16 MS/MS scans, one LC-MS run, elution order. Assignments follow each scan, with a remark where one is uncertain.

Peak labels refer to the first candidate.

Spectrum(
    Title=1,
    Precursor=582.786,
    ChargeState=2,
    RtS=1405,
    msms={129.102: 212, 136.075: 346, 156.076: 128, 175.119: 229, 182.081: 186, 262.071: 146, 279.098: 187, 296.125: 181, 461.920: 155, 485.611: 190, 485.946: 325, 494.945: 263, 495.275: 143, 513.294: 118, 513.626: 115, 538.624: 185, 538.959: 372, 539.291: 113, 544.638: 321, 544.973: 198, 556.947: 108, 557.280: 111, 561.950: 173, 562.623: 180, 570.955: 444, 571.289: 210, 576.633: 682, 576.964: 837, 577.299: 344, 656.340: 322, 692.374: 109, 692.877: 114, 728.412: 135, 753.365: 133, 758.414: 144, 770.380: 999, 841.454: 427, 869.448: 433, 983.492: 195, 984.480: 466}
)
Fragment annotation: 136.075: immonium Y; 182.081: y1; 279.098: y2-NH3; 296.125: y2; 656.340: b6; 770.380: b7; 841.454: a8; 869.448: b8; 983.492: b9
Peptide: VVREGDNVNY (high, 90%)
Mods: none
Chemical formula: C49H77N15O18
Observed mass: 1163.557 Da

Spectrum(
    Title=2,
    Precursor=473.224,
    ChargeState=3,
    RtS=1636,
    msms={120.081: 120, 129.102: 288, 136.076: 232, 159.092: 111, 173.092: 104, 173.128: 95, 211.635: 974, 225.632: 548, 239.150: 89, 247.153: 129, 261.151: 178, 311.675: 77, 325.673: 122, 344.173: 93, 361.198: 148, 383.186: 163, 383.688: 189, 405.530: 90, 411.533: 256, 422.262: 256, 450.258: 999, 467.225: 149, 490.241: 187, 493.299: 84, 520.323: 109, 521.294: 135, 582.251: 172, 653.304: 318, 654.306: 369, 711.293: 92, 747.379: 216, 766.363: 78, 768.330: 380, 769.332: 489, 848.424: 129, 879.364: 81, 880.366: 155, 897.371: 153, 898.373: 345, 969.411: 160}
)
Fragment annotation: 120.081: b2-NH3²⁺; 136.076: immonium Y; 159.092: immonium W; 225.632: b4²⁺; 239.150: b2-NH3; 261.151: b5²⁺; 325.673: b6²⁺; 344.173: y2-NH3; 361.198: y2; 383.186: b7²⁺; 422.262: a4; 450.258: b4; 467.225: parent-H2O³⁺; 490.241: y3; 493.299: a5; 521.294: b5; 653.304: y4; 768.330: y5; 879.364: y6-H2O; 897.371: y6
Peptide: VRGHAEDYERW (very high, 99%)
Mods: none
Chemical formula: C62H88N20O19
Observed mass: 1416.650 Da

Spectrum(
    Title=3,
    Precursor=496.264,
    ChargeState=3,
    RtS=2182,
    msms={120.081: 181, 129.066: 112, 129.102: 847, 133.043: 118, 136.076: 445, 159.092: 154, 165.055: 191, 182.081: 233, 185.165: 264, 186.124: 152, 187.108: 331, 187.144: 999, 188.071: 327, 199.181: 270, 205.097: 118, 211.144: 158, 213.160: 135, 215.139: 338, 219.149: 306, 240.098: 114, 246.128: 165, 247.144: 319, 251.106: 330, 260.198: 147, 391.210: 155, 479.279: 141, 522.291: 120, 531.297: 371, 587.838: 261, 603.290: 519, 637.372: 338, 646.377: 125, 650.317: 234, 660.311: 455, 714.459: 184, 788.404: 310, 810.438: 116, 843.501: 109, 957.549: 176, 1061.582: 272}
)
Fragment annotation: 133.043: immonium C(cam); 240.098: b2-NH3; 260.198: y2; 479.279: y8²⁺; 714.459: y6; 843.501: y7; 957.549: y8
Peptide: QQC[+57.0215]INEAQRVKL (high, 90%)
Mods: carbamidomethylation on C3
Chemical formula: C61H107N21O20S
Observed mass: 1485.770 Da

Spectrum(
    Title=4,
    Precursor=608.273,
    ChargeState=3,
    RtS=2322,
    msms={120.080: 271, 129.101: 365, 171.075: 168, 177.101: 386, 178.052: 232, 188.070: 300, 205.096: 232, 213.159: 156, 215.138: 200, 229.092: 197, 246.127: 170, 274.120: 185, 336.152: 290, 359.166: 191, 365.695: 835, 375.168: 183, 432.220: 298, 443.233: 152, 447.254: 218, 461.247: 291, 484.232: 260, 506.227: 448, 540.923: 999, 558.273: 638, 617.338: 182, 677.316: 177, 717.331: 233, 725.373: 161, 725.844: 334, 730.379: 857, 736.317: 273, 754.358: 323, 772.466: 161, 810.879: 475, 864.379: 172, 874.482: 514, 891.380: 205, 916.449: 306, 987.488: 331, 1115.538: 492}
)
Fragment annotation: 120.080: immonium F; 205.096: y1; 359.166: b3; 506.227: b4; 717.331: b6; 736.317: y5; 810.879: y12²⁺; 864.379: y6
Peptide: DSRFPNQNQTRNC[+57.0215]W (very high, 99%)
Mods: carbamidomethylation on C13
Chemical formula: C75H111N27O25S
Observed mass: 1821.797 Da

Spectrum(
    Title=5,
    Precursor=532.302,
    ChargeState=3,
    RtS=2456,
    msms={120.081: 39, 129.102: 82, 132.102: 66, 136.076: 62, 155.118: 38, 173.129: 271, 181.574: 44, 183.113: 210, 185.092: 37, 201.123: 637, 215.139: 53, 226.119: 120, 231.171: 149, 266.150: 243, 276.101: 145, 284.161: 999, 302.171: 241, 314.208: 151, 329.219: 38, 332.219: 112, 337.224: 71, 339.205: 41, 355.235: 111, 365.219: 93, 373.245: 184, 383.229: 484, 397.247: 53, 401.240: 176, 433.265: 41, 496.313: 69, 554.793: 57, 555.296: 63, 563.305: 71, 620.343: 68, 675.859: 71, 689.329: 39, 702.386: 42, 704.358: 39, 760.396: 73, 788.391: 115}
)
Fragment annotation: 132.102: y1; 215.139: a2; 355.235: y3-H2O; 373.245: y3; 554.793: b11-NH3²⁺; 555.296: b11-NH3²⁺ 13C; 563.305: b11²⁺; 675.859: b13²⁺
Peptide: IEARASGKSPQPQLL (high, 90%)
Mods: none
Chemical formula: C69H119N21O22
Observed mass: 1593.884 Da

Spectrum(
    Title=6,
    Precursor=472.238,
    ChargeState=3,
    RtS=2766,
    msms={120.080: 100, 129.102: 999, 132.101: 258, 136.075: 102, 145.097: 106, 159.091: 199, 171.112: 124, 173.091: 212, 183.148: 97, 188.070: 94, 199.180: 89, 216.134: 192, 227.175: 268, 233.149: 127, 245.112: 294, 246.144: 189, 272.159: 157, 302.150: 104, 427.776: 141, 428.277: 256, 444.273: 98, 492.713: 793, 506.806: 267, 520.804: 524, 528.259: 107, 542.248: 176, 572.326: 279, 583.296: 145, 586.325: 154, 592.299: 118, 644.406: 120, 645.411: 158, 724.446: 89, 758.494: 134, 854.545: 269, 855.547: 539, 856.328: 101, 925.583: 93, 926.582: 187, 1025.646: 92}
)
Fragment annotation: 132.101: y1; 233.149: y2; 492.713: b9²⁺; 542.248: b10²⁺
Peptide: KATDC[+57.0215]VGHDVVTL (high, 90%)
Mods: carbamidomethylation on C5
Chemical formula: C59H99N17O21S
Observed mass: 1413.692 Da

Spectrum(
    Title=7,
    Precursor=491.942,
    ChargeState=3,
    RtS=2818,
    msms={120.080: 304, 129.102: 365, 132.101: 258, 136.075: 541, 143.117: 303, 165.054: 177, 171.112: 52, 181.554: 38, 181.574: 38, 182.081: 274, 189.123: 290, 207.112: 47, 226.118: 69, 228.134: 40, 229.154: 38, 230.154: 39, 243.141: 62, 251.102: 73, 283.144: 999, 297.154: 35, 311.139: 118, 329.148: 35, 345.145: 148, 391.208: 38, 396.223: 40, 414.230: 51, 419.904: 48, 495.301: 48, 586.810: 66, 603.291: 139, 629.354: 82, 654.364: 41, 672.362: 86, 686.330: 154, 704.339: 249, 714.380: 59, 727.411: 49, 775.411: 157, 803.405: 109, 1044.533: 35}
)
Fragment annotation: 132.101: y1; 171.112: y2-H2O; 189.123: y2; 226.118: b2-NH3; 243.141: b2; 586.810: b10²⁺; 727.411: b6
Peptide: KNKLENKMEGIGL (high, 90%)
Mods: none
Chemical formula: C63H112N18O20S
Observed mass: 1472.804 Da

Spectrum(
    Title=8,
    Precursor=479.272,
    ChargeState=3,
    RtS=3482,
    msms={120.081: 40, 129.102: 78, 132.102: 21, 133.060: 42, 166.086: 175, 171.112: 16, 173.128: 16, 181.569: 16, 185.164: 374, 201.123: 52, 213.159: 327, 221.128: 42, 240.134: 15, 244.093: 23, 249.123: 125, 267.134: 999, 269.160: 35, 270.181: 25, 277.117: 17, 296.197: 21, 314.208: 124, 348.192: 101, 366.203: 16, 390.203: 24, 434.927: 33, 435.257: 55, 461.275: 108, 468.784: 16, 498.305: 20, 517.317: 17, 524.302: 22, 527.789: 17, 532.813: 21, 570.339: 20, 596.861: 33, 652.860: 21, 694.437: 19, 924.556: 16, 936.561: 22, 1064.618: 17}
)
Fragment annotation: 132.102: y1; 244.093: b2; 269.160: y2; 468.784: y8²⁺; 524.302: y9-NH3²⁺; 527.789: b9²⁺; 532.813: y9²⁺; 596.861: y10²⁺; 652.860: b11²⁺; 694.437: y6; 936.561: y8; 1064.618: y9
Peptide: DQKQELGRVIHL (high, 90%)
Mods: none
Chemical formula: C62H106N20O19
Observed mass: 1434.794 Da

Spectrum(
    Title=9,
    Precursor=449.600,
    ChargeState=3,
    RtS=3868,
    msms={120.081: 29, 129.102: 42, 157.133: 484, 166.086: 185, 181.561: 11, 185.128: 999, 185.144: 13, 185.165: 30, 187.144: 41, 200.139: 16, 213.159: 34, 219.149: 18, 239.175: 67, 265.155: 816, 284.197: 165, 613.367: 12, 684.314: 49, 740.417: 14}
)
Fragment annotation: 157.133: a2; 185.128: b2; 200.139: int. AK
Peptide: IAKLPC[+57.0215]VAAKIY (low, 60%)
Observed mass: 1345.778 Da

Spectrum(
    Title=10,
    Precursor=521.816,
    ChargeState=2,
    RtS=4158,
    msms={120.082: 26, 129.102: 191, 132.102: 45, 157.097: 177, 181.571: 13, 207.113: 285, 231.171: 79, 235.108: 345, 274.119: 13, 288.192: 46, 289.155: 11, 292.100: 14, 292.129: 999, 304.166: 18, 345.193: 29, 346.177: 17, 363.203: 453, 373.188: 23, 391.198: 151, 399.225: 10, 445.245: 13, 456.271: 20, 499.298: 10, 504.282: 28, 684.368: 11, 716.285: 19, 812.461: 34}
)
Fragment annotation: 132.102: y1; 231.171: y2; 456.271: b8²⁺; 684.368: b6; 812.461: b7
Peptide: [+42.0106]-ASLDRVKVL (moderate, 80%); RWRQGKVL (very low, 10%)
More than one peptide fits the precursor and some of the fragments.
Observed mass: 1041.617 Da

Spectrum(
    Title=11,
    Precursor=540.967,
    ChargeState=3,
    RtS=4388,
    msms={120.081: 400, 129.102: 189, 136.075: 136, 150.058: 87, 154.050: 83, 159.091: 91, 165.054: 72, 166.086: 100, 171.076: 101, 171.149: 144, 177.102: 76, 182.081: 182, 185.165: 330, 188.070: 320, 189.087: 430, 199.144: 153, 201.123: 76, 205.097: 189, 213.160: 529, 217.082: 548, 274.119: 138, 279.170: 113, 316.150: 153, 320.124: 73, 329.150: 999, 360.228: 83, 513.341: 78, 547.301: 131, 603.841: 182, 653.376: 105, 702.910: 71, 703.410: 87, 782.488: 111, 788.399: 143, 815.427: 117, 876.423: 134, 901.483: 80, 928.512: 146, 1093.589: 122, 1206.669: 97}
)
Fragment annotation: 120.081: immonium F; 166.086: y1; 189.087: a2; 217.082: b2; 279.170: y2; 316.150: b3; 547.301: y10²⁺; 603.841: y11²⁺; 653.376: y12²⁺; 702.910: y13²⁺; 703.410: y13²⁺ 13C; 1093.589: y10; 1206.669: y11
Peptide: SEVVLAEEKATGKLF (high, 90%)
Mods: none
Chemical formula: C73H121N17O24
Observed mass: 1619.879 Da

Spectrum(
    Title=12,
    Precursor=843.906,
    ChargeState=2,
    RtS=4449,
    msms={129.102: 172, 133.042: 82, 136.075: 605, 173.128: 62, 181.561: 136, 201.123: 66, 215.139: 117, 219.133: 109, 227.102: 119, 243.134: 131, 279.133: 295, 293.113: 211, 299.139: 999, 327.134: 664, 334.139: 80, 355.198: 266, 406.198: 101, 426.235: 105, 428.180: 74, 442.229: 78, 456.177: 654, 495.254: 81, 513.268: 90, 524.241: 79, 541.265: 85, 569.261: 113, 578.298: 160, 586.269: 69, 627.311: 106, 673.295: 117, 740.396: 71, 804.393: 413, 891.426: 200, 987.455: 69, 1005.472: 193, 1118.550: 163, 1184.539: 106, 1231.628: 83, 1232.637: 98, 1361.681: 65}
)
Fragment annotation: 133.042: immonium C(cam); 136.075: immonium Y; 201.123: y2-H2O; 215.139: int. EI-CO; 219.133: y2; 227.102: int. PE; 243.134: int. EI; 293.113: int. YE; 299.139: a2; 327.134: b2; 355.198: int. PEK; 406.198: int. YEI; 426.235: int. PEKA; 428.180: a3; 442.229: int. SPEK; 456.177: b3; 541.265: a4; 569.261: b4; 578.298: y5; 586.269: int. PEKAC[+57.0215]; 673.295: int. PEKAC[+57.0215]S; 804.393: y7; 891.426: y8; 987.455: y9-H2O; 1005.472: y9; 1118.550: y10; 1231.628: y11; 1232.637: y11 13C
Peptide: YYEILNSPEKAC[+57.0215]SL (very high, 99%)
Mods: carbamidomethylation on C12
Chemical formula: C75H115N17O25S
Observed mass: 1685.797 Da

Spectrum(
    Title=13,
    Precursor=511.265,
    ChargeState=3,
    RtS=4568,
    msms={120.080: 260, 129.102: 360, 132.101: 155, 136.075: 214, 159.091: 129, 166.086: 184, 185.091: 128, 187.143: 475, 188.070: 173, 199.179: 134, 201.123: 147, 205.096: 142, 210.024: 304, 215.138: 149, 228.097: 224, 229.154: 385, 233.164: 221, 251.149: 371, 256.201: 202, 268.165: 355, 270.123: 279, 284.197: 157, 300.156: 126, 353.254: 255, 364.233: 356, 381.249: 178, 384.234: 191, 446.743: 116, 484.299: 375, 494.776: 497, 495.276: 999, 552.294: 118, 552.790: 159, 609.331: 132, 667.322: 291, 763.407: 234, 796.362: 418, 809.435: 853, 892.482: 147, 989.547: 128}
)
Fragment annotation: 159.091: immonium W; 205.096: y1; 494.776: y8²⁺; 552.294: y9²⁺
Peptide: EWLDPSIKKTEW (high, 90%)
Mods: none
Chemical formula: C72H106N16O21
Observed mass: 1530.773 Da

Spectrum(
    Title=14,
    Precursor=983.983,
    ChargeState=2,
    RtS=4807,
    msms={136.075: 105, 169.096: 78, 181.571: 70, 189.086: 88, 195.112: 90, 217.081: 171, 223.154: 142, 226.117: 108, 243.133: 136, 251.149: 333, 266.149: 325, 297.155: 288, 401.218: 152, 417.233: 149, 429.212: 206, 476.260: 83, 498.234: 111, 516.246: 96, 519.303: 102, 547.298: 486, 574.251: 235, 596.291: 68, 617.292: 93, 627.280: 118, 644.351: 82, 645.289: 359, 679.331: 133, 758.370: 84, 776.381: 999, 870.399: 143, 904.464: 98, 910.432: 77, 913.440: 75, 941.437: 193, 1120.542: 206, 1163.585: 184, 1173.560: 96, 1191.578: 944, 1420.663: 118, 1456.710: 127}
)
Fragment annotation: 136.075: immonium Y; 169.096: int. AP; 189.086: int. TD-CO; 195.112: int. PP; 217.081: int. TD; 223.154: a2; 226.117: int. PQ; 243.133: y2-H2O; 251.149: b2; 266.149: int. APP; 297.155: int. PQA; 429.212: int. APPY; 476.260: b4; 516.246: int. PPAYS; 519.303: a5; 547.298: b5; 574.251: int. PPYTD; 596.291: b11²⁺; 644.351: b6; 645.289: int. PPYTDA; 679.331: y6; 758.370: y7-H2O; 776.381: y7; 904.464: b8; 1120.542: b10; 1163.585: a11; 1173.560: b11-H2O; 1191.578: b11; 1420.663: y13; 1456.710: b14
Peptide: HLPQAPPYTDAPPAYSEL (very high, 99%)
Mods: none
Chemical formula: C91H131N21O28
Observed mass: 1965.951 Da

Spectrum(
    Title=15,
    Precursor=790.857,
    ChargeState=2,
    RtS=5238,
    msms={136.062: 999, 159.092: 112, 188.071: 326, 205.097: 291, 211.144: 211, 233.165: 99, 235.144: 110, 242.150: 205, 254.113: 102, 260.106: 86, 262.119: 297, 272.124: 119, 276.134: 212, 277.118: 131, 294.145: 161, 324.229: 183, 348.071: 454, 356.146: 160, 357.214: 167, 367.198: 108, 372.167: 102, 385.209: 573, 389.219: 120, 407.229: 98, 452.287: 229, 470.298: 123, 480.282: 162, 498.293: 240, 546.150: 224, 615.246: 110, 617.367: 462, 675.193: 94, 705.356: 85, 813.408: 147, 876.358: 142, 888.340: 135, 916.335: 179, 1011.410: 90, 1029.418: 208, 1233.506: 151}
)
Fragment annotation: 159.092: immonium W; 205.097: y1; 233.165: a2; 262.119: y2; 372.167: y3-H2O; 389.219: b3; 705.356: b6; 876.358: y7
Peptide: LFQTQSPEEMQGW (high, 90%)
Mods: none
Chemical formula: C70H101N17O23S
Observed mass: 1579.699 Da

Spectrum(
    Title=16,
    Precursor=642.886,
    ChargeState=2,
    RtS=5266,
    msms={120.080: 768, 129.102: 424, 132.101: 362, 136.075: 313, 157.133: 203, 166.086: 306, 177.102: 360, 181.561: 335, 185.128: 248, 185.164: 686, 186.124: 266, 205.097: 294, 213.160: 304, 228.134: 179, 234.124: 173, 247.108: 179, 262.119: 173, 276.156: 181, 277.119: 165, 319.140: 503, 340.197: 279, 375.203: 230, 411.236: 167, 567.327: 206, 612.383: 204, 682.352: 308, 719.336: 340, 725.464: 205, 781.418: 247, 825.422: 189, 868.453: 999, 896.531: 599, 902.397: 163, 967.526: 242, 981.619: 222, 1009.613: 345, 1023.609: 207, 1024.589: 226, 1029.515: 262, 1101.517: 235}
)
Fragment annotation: 132.101: y1; 276.156: y3; 612.383: b6; 725.464: b7; 896.531: b10; 981.619: a11; 1009.613: b11
Peptide: GRTVVVLGGGISGL (high, 90%)
Mods: none
Chemical formula: C56H101N17O17
Observed mass: 1283.757 Da

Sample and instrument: Species sampled: Homo sapiens. Protease for the digest: chymotrypsin. Recorded with HCD fragmentation (instrument: Orbitrap Eclipse).